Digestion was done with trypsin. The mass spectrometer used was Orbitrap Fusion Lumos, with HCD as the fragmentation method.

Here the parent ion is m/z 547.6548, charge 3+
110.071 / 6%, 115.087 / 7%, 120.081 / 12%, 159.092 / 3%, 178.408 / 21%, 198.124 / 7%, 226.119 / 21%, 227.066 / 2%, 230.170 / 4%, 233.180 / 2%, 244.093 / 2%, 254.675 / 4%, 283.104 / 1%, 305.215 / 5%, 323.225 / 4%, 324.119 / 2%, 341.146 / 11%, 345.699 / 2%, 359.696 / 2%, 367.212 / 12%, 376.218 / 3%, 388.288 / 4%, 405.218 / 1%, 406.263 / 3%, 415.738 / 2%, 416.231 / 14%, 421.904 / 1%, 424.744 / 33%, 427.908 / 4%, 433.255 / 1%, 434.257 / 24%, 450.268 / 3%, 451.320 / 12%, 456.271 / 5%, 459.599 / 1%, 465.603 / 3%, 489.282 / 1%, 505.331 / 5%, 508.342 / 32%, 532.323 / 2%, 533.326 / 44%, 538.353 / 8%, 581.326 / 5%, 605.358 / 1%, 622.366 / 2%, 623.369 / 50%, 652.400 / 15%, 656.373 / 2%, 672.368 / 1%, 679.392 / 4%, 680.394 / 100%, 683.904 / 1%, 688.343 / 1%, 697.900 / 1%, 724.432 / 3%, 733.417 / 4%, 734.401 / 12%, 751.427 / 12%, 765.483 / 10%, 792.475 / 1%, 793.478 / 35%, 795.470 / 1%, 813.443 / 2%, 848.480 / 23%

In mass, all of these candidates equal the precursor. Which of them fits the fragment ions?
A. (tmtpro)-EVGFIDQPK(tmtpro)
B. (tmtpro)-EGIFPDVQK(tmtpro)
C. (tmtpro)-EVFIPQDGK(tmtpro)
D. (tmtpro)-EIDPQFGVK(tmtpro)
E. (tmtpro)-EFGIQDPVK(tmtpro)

Answer C: (tmtpro)-EVFIPQDGK(tmtpro).

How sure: 99%
Annotation: 680.394 is b3, 623.369 is y3, 533.326 is b2, 793.478 is b4, 424.744 is y5^2+, 508.342 is y2, 434.257 is b1, 848.480 is y5, 226.119 is PQ internal, 652.400 is a3, 416.231 is y5-NH3^2+, 120.081 is imm. F, 751.427 is y4, 734.401 is y4-NH3, 367.212 is y4-H2O^2+, 451.320 is y1, 341.146 is PQD internal, 765.483 is a4, 198.124 is PQ-CO internal, 305.215 is cleaved tag, 505.331 is a2, 254.675 is y2^2+, 733.417 is y4-H2O, 376.218 is y4^2+, 406.263 is a1, 244.093 is QD internal, 415.738 is y5-H2O^2+, 605.358 is y3-H2O